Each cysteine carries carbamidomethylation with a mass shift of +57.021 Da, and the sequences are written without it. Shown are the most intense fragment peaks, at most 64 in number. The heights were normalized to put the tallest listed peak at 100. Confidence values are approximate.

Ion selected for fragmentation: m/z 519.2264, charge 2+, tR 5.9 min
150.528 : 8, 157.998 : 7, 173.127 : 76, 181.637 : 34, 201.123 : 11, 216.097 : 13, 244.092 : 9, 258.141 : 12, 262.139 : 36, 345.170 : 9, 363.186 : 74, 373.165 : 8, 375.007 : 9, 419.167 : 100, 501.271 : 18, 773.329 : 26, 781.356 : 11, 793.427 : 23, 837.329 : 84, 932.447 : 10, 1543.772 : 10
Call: TVPDM[Oxidation]DSEK
Assignment confidence: moderate, 75%
Peak annotations: 173.127 a2+, 201.123 b2+, 258.141 y2-H2O+, 345.170 y3-H2O+, 363.186 y3+, 419.167 y7++, 773.329 y7-CH4SO+, 837.329 y7+

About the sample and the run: Sample organism: Saccharomyces cerevisiae. Sample conditions: strain: BY4741; material: isolated vacuoles; genotype: vps35 deletion; time: stationary phase. The enzyme used for digestion was trypsin. The instrument in this experiment was Orbitrap Eclipse; ions were fragmented by HCD.